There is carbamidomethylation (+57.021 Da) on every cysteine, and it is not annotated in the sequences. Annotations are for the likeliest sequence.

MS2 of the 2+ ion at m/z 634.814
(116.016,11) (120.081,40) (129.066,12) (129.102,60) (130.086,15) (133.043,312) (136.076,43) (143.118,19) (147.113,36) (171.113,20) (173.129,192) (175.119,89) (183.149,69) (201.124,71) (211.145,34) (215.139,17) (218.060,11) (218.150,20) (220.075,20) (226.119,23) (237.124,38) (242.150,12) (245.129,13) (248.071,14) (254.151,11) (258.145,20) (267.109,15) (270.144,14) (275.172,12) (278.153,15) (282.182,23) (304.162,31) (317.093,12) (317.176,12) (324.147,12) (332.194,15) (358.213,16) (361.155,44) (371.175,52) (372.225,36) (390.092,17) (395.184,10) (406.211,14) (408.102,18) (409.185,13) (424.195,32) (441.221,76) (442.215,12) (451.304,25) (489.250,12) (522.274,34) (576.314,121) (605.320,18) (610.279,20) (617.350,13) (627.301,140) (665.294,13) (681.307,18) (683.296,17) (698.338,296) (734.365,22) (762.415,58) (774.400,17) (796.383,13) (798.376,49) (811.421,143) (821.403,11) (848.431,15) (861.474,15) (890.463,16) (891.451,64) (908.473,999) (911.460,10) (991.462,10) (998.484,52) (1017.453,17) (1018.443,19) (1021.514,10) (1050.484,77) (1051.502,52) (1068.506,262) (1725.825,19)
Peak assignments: [(175.12, "y1"), (304.16, "y2"), (441.22, "y3"), (627.30, "y4"), (698.34, "y5"), (811.42, "y6"), (406.21, "y6^2"), (908.47, "y7"), (1068.51, "y8"), (201.12, "b2"), (361.16, "b3"), (424.20, "y3-NH3"), (610.28, "y4-NH3"), (681.31, "y5-NH3"), (890.46, "y7-H2O"), (891.45, "y7-NH3"), (173.13, "a2"), (183.15, "int. PI-CO"), (211.15, "int. PI"), (267.11, "int. HE"), (282.18, "int. PIA"), (324.15, "int. WH"), (371.18, "int. LCP"), (395.18, "int. AWH"), (442.22, "int. CPIA"), (605.32, "int. PIAWH"), (734.37, "int. PIAWHE"), (133.04, "C(cam) immonium")]
Suggested sequence: SLCPIAWHER (very high)
Modified residues: only the fixed ones
Calculated monoisotopic mass: 1267.6132 Da
Bond coverage: 8 of 9
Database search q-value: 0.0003
Order taken from the database: S1-L2

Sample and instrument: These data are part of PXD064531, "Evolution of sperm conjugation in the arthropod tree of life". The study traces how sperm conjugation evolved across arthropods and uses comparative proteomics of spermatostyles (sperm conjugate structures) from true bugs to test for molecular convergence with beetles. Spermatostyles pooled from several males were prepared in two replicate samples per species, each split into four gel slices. Sample conditions: organism: Cuerna striata; material: spermatostyles (pooled from several males); extract: SDS-PAGE gel slice, in-gel tryptic digest; fraction: gel slice 4. Enzyme: trypsin. For these measurements the instrument was Orbitrap Fusion Lumos.